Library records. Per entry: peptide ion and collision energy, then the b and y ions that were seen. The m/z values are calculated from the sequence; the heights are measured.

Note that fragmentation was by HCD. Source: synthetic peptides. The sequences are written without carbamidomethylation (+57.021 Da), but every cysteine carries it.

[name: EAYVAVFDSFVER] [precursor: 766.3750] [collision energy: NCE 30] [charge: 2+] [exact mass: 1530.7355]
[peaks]
175.1190:0.08 [y1]
201.0870:0.32 [b2]
364.1503:0.51 [b3]
463.2187:0.11 [b4]
534.2559:0.17 [b5]
550.2984:0.05 [y4]
633.3243:0.05 [b6]
637.3304:0.29 [y5]
752.3574:0.24 [y6]
899.4258:0.78 [y7]
998.4942:0.60 [y8]
1069.5312:1.00 [y9]
1168.5997:0.29 [y10]
1331.6631:0.06 [y11]
$$$$

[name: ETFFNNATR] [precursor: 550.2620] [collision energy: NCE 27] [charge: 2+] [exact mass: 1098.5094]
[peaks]
175.1190:0.08 [y1]
231.0975:0.18 [b2]
276.1666:0.17 [y2]
347.2037:0.19 [y3]
361.6826:0.15 [y6++]
378.1660:0.05 [b3]
435.2169:0.30 [y7++]
461.2467:0.35 [y4]
485.7407:0.04 [y8++]
575.2896:1.00 [y5]
722.3580:0.78 [y6]
869.4265:0.48 [y7]
970.4741:0.02 [y8]
$$$$

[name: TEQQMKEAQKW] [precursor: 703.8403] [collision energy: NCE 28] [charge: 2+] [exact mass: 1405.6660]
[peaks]
205.0972:0.15 [y1]
231.0975:0.48 [b2]
333.1921:0.69 [y2]
359.1561:0.27 [b3]
461.2507:0.07 [y3]
487.2147:0.28 [b4]
532.2878:0.18 [y4]
588.7952:0.74 [y9++]
601.7953:0.37 [b10++]
618.2552:0.24 [b5]
653.3165:0.17 [y10++]
661.3304:0.20 [y5]
746.3502:0.05 [b6]
789.4254:0.34 [y6]
875.3928:0.27 [b7]
920.4658:0.37 [y7]
946.4299:0.39 [b8]
1048.5244:0.35 [y8]
1074.4884:1.00 [b9]
1176.5830:0.19 [y9]
1202.5834:0.11 [b10]
$$$$

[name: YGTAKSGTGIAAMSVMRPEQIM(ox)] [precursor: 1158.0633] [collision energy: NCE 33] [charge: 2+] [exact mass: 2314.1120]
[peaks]
166.0532:0.35 [y1]
221.0921:0.35 [b2]
322.1397:0.89 [b3]
393.1768:0.49 [b4]
521.2719:0.51 [b5]
608.3038:0.85 [b6]
633.2913:0.40 [y5]
665.3253:0.31 [b7]
766.3730:0.35 [b8]
920.4329:0.24 [y7]
936.4785:0.40 [b10]
954.9689:0.33 [b19++]
961.9785:0.36 [y18++]
997.4970:0.22 [y19++]
1007.5156:0.33 [b11]
1018.9982:0.47 [b20++]
1019.5012:0.47 [y8]
1075.5403:0.40 [b21++]
1106.5333:0.56 [y9]
1237.5737:0.55 [y10]
1308.6108:0.51 [y11]
1379.6479:1.00 [y12]
1492.7321:0.25 [y13]
1549.7535:0.44 [y14]
1707.8226:0.42 [y16]
1794.8547:0.49 [y17]
$$$$

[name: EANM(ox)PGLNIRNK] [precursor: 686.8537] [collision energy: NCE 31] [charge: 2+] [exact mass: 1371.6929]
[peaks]
147.1128:0.03 [y1]
201.0870:0.04 [b2]
261.1557:0.03 [y2]
315.1299:0.28 [b3]
417.2568:0.07 [y3]
456.2747:0.14 [y8++]
462.1653:0.12 [b4]
529.7924:0.09 [y9++]
530.3409:0.04 [y4]
586.8138:0.09 [y10++]
622.3324:0.05 [y11++]
644.3839:0.14 [y5]
757.4679:0.05 [y6]
814.4894:0.10 [y7]
911.5421:1.00 [y8]
1058.5775:0.04 [y9]
1112.5518:0.01 [b10]
1172.6205:0.02 [y10]
$$$$

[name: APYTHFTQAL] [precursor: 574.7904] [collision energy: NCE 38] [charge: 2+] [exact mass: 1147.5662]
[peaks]
132.1019:1.00 [y1]
169.0972:0.37 [b2]
203.1390:0.46 [y2]
285.6372:0.01 [b5++]
331.1976:0.02 [y3]
332.1605:0.04 [b3]
359.1714:0.12 [b6++]
409.6952:0.07 [b7++]
433.2082:0.08 [b4]
473.7245:0.10 [b8++]
570.2671:0.29 [b5]
716.3726:0.06 [y6]
717.3355:0.26 [b6]
818.3832:0.20 [b7]
946.4418:0.22 [b8]
980.4836:0.02 [y8]
1017.4789:0.04 [b9]
1077.5364:0.02 [y9]
$$$$

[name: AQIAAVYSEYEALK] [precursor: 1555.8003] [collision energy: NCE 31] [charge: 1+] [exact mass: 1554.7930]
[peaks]
147.1128:0.07 [y1]
200.1030:0.43 [b2]
260.1969:0.07 [y2]
313.1870:0.50 [b3]
331.2340:0.25 [y3]
384.2242:0.51 [b4]
455.2613:1.00 [b5]
460.2766:0.21 [y4]
554.3297:0.99 [b6]
623.3399:0.74 [y5]
717.3930:0.39 [b7]
752.3825:0.43 [y6]
804.4250:0.14 [b8]
839.4146:0.63 [y7]
933.4677:0.19 [b9]
1002.4778:0.82 [y8]
1096.5310:0.17 [b10]
1101.5463:0.33 [y9]
1172.5834:0.20 [y10]
1225.5735:0.13 [b11]
1243.6205:0.19 [y11]
1296.6107:0.10 [b12]
1356.7046:0.14 [y12]
1409.6947:0.04 [b13]
$$$$

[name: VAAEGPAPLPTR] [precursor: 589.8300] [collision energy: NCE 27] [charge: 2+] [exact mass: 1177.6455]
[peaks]
171.1128:0.38 [b2]
175.1190:0.01 [y1]
242.1499:0.27 [b3]
371.1925:0.15 [b4]
373.2194:0.26 [y3]
376.2267:0.14 [y7++]
404.7374:0.18 [y8++]
428.2140:0.08 [b5]
469.2587:0.04 [y9++]
486.3035:0.03 [y4]
504.7773:0.15 [y10++]
525.2667:0.01 [b6]
540.2958:0.05 [y11++]
583.3562:0.55 [y5]
596.3038:0.06 [b7]
654.3933:0.06 [y6]
751.4461:0.86 [y7]
806.4407:0.05 [b9]
808.4676:1.00 [y8]
937.5101:0.35 [y9]
1008.5472:0.31 [y10]
1079.5844:0.10 [y11]
$$$$

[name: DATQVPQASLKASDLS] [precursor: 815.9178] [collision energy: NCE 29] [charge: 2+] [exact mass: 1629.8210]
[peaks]
187.0713:0.15 [b2]
219.1339:0.04 [y2]
288.1190:0.16 [b3]
416.1776:0.48 [b4]
515.2460:0.36 [b5]
558.7984:0.17 [y11++]
608.3326:0.03 [y12++]
620.3250:0.13 [y6]
733.4091:0.04 [y7]
811.3945:0.02 [b8]
820.4411:0.07 [y8]
891.4782:0.07 [y9]
1019.5367:0.02 [y10]
1116.5895:1.00 [y11]
1210.6426:0.01 [b12]
1215.6580:0.08 [y12]
$$$$

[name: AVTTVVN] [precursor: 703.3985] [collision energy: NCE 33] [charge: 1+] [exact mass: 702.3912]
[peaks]
133.0608:0.28 [y1]
171.1128:1.00 [b2]
232.1292:0.55 [y2]
272.1605:0.59 [b3]
331.1976:0.07 [y3]
373.2082:0.86 [b4]
432.2453:0.03 [y4]
472.2766:0.52 [b5]
571.3450:0.07 [b6]
$$$$

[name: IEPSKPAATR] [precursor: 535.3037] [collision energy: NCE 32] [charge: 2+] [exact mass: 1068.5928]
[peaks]
243.1339:0.14 [b2]
322.1979:0.05 [y6++]
365.7140:0.02 [y7++]
414.2403:1.00 [y8++]
478.7616:0.04 [y9++]
515.2936:0.36 [y5]
643.3886:0.04 [y6]
730.4206:0.07 [y7]
827.4734:0.42 [y8]
$$$$

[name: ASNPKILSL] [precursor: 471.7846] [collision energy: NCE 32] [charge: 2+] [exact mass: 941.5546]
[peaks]
132.1019:0.84 [y1]
159.0764:0.24 [b2]
219.1339:1.00 [y2]
273.1194:0.08 [b3]
332.2180:0.02 [y3]
335.7285:0.18 [y6++]
370.1721:0.05 [b4]
392.7500:0.02 [y7++]
445.3021:0.03 [y4]
498.2671:0.12 [b5]
573.3970:0.09 [y5]
611.3511:0.58 [b6]
670.4498:0.82 [y6]
724.4352:0.38 [b7]
784.4927:0.11 [y7]
811.4672:0.16 [b8]
$$$$

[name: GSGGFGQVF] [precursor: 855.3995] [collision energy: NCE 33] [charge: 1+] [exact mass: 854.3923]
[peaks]
145.0608:0.06 [b2]
166.0863:0.63 [y1]
202.0822:0.15 [b3]
259.1037:0.56 [b4]
265.1547:0.63 [y2]
393.2133:0.12 [y3]
406.1721:1.00 [b5]
463.1936:0.27 [b6]
591.2521:0.67 [b7]
690.3206:0.52 [b8]
$$$$